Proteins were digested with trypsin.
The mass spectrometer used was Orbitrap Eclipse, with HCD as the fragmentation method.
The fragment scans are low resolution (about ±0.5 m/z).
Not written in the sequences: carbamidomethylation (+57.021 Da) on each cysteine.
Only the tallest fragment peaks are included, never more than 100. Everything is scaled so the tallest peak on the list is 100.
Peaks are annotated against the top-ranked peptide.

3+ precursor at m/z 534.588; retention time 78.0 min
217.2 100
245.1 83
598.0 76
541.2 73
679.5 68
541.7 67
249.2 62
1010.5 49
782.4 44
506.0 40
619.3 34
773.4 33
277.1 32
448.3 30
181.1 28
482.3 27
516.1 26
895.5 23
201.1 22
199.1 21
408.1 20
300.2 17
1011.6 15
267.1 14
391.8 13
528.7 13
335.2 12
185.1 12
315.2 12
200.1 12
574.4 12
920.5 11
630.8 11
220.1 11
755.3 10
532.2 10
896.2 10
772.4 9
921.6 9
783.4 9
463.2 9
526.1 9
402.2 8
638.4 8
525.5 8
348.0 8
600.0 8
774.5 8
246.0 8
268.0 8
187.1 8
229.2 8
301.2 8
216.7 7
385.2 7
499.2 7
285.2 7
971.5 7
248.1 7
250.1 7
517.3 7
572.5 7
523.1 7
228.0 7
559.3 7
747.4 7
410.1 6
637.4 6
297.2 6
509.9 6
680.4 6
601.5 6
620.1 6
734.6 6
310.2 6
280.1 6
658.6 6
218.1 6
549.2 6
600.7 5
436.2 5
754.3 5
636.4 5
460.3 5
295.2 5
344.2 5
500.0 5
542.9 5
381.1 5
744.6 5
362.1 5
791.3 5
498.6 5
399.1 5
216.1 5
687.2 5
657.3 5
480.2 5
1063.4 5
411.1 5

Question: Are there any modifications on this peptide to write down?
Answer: No.

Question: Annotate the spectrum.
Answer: 217.2 is a2; 245.1 is b2; 598.0 is y10(2+); 541.2 is y9(2+); 679.5 is y11(2+); 1010.5 is y8; 782.4 is y6; 506.0 is y8(2+); 619.3 is y5; 448.3 is y7(2+); 482.3 is y4; 895.5 is y7; 408.1 is b3; 1011.6 is y8 iso1; 391.8 is y6(2+); 528.7 is parent-H2O(3+); 335.2 is y3; 532.2 is y9-H2O(2+); 783.4 is y6 iso1; 248.1 is y2; 620.1 is y5 iso1

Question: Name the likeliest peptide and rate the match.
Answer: DEYLADLYHFSTK [almost certain]

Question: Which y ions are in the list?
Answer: y2, y3, y4, y5, y6, y7, y8, y9, y10 and y11.